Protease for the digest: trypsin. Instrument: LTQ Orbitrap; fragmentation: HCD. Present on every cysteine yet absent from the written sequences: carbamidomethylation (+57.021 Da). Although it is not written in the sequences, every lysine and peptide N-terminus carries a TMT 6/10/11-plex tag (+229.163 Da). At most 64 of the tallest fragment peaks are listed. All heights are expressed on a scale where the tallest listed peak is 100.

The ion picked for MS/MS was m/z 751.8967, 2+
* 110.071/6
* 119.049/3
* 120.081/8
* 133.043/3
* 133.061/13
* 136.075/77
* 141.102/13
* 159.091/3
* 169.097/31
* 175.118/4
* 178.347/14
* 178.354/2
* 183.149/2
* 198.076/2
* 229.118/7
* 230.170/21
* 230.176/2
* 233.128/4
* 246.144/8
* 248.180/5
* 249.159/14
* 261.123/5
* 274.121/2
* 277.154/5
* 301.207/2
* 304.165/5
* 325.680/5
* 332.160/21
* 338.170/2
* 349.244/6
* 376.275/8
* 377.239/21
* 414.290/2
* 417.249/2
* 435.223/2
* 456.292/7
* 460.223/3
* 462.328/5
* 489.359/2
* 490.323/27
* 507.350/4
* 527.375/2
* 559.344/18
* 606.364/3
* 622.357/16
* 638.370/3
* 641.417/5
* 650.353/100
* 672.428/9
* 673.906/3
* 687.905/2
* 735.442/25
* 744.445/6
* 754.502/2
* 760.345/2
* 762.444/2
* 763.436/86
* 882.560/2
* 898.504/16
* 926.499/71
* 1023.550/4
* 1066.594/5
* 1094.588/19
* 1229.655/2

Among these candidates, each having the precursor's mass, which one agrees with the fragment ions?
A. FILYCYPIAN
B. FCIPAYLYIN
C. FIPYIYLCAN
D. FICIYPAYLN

Choice D (FICIYPAYLN). Ion types: b and y; matched: 4 for A, 5 for B, 3 for C and 9 for D.

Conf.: confident
Ions assigned: F immonium = 120.08, C(cam) immonium = 133.04, y1 = 133.06, Y immonium = 136.08, int(PA-CO) = 141.10, int(PA) = 169.10, y2-NH3 = 229.12, tag ion = 230.17, int(YP-CO) = 233.13, y2 = 246.14, int(IY-CO) = 249.16, int(YP) = 261.12, int(IC) = 274.12, int(IY) = 277.15, int(YPA) = 332.16, a1 = 349.24, b1 = 377.24, a2 = 462.33, b2 = 490.32, a3 = 622.36, b3 = 650.35, a4 = 735.44, b4 = 763.44, a5 = 898.50, b5 = 926.50, b6 = 1023.55, a7 = 1066.59, b7 = 1094.59